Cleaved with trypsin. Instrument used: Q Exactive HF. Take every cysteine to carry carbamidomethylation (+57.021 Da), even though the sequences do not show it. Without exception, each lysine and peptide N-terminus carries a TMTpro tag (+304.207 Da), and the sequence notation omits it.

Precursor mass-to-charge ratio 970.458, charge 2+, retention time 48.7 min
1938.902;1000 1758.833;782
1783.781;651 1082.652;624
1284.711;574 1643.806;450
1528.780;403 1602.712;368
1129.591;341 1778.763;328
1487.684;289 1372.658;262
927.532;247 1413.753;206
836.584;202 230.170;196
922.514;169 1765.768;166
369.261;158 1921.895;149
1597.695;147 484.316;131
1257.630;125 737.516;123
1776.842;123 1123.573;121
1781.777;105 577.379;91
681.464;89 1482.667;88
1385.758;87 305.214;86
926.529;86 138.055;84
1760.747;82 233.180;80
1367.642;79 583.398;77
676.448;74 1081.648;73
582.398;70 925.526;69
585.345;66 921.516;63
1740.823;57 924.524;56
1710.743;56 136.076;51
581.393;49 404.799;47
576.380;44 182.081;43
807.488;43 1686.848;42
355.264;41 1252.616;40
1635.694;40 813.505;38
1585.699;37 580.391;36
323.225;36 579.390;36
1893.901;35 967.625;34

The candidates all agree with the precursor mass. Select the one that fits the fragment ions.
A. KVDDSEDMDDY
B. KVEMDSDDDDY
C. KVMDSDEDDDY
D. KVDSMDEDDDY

KVMDSDEDDDY, choice C.

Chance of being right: 99%
Annotation: 1758.833 [b10], 1082.652 [b4], 1284.711 [b6], 1643.806 [b9], 1528.780 [b8], 1413.753 [b7], 836.584 [b2], 737.516 [b1], 1385.758 [a7], 305.214 [whole tag], 585.345 [b5(2+)], 1740.823 [b10-18], 136.076 [immonium Y], 182.081 [y1], 967.625 [b3]